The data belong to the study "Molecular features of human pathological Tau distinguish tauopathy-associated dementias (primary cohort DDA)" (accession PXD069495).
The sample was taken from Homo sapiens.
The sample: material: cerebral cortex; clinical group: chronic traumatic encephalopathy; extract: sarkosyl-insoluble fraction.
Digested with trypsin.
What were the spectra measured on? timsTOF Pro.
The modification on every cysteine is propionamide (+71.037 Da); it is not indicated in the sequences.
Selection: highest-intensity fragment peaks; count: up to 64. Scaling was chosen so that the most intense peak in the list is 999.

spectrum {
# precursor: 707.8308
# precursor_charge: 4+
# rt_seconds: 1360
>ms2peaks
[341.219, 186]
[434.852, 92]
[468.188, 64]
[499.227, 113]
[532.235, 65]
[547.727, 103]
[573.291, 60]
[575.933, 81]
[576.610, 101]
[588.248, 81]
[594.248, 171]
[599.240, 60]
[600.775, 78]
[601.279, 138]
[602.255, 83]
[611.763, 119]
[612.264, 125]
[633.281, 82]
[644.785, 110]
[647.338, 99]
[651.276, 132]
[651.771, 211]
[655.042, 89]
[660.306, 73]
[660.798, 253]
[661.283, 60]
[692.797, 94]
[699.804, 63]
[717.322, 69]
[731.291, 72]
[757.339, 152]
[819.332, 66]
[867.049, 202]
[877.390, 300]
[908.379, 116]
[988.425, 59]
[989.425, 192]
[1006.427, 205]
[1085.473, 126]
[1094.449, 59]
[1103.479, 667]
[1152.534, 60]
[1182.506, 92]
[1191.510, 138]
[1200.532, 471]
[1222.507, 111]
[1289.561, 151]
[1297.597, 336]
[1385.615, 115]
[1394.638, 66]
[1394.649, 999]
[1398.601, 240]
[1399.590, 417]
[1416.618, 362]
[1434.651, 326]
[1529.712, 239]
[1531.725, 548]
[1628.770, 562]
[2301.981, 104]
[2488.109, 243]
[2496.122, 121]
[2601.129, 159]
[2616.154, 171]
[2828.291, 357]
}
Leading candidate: VIQWCTHHKDDPPPPEDDENKEK
Confidence: good
Modified residues: only the fixed ones
Calculated monoisotopic mass: 2827.2872 Da
Error: +2.5 ppm
Intensity explained: 47%
Bonds covered: 10 of 22
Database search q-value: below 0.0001
From protein: S-phase kinase-associated protein 1 (SKP1, P63208)
Position in protein: 58-80
Protein's organism: Homo sapiens
Measured neutral mass: 2827.294 Da
Ions assigned: 341.219 = b3; 575.933 = b14+++; 599.240 = WCTH internal; 600.775 = y10++; 647.338 = y5; 757.339 = b12-H2O++; 877.390 = y7; 988.425 = y8-H2O; 989.425 = y8-NH3; 1006.427 = y8; 1085.473 = y9-H2O; 1103.479 = y9; 1182.506 = y10-H2O; 1200.532 = y10; 1297.597 = y11; 1394.638 = y12; 1434.651 = b11; 1531.725 = b12; 1628.770 = b13; 2301.981 = y19; 2488.109 = y20; 2616.154 = y21; 2828.291 = parent